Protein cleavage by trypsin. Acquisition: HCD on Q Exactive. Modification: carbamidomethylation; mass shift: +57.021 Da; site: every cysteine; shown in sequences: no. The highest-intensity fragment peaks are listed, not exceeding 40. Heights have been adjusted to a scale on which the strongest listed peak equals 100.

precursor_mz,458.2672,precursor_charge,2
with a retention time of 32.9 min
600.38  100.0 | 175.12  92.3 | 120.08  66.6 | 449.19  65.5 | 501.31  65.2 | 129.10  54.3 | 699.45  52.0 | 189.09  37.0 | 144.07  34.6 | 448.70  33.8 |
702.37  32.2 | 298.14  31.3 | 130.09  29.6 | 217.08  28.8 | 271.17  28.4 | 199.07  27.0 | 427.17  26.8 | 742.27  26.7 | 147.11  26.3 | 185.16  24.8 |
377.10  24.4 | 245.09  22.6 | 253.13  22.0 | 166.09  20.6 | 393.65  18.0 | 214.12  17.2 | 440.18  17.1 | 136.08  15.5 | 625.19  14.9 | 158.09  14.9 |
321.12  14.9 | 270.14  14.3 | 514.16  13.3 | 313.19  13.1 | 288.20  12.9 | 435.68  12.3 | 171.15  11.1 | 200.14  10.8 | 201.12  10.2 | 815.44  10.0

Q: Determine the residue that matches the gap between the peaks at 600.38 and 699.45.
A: The gap equals 99.07 and corresponds to valine (V), which has a residue mass of 99.07.

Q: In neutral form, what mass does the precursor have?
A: Evaluating 2 × (m/z − 1.00728) gives 914.520 Da.

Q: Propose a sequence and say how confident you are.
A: DTVVNVLR [confident]

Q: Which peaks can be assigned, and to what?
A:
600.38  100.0 y5 | 175.12  92.3 y1 | 120.08  66.6 unknown | 449.19  65.5 unknown | 501.31  65.2 y4 | 129.10  54.3 unknown | 699.45  52.0 y6 | 189.09  37.0 a2 | 144.07  34.6 unknown | 448.70  33.8 unknown |
702.37  32.2 unknown | 298.14  31.3 b3-H2O | 130.09  29.6 unknown | 217.08  28.8 b2 | 271.17  28.4 y2-NH3 | 199.07  27.0 b2-H2O | 427.17  26.8 unknown | 742.27  26.7 unknown | 147.11  26.3 unknown | 185.16  24.8 unknown |
377.10  24.4 unknown | 245.09  22.6 unknown | 253.13  22.0 unknown | 166.09  20.6 unknown | 393.65  18.0 unknown | 214.12  17.2 int. VN | 440.18  17.1 unknown | 136.08  15.5 unknown | 625.19  14.9 unknown | 158.09  14.9 y1-NH3 |
321.12  14.9 unknown | 270.14  14.3 unknown | 514.16  13.3 unknown | 313.19  13.1 int. VVN | 288.20  12.9 y2 | 435.68  12.3 unknown | 171.15  11.1 unknown | 200.14  10.8 unknown | 201.12  10.2 int. TV | 815.44  10.0 unknown

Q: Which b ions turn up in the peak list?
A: b2.

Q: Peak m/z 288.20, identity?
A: For m/z 288.20, the assignment is y2: the last 2 residues (LR), charge 1+.